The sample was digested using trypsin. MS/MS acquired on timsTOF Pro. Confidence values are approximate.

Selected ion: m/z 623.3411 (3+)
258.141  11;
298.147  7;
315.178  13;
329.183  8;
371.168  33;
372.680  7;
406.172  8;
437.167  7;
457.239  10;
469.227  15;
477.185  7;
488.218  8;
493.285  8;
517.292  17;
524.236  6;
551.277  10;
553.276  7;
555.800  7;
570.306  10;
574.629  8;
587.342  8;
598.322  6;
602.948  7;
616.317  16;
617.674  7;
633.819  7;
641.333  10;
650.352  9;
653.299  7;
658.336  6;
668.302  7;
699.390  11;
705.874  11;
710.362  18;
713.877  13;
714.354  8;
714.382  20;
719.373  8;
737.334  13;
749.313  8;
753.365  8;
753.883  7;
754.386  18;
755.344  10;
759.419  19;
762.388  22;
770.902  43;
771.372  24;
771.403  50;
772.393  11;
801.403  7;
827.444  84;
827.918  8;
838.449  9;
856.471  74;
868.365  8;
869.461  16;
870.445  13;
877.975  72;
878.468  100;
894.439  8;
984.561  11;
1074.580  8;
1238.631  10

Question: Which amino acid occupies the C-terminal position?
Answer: Residue: lysine (K).

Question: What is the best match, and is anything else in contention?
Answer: ITINQQWKPIEELQK
Estimated probability: 99%
Close rivals: none in contention

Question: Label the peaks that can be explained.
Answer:
517.292,y4+
759.419,y6+ +IE
856.471,y7+ +P
984.561,y8+ +K
713.877,y11++ +QQW
770.902,y12++ +N
827.444,y13++ +I
877.975,y14++ +T
258.141,y2-NH3+
838.449,y7-H2O+
641.333,y10-NH3++
762.388,y12-NH3++
869.461,y14-NH3++
457.239,internal-TINQ
469.227,internal-PIEE
710.362,internal-PIEELQ
714.382,y11++ 13C
771.403,y12++ 13C

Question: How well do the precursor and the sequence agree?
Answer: Expected m/z 623.3474; deviation -10.1 ppm.

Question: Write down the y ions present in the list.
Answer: y4, y6, y7, y8, y11, y12, y13 and y14.

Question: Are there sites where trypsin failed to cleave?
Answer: None.

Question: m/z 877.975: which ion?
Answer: The ion y14++ gives the peak at m/z 877.975; it corresponds to the last 14 residues (TINQQWKPIEELQK), charge 2+.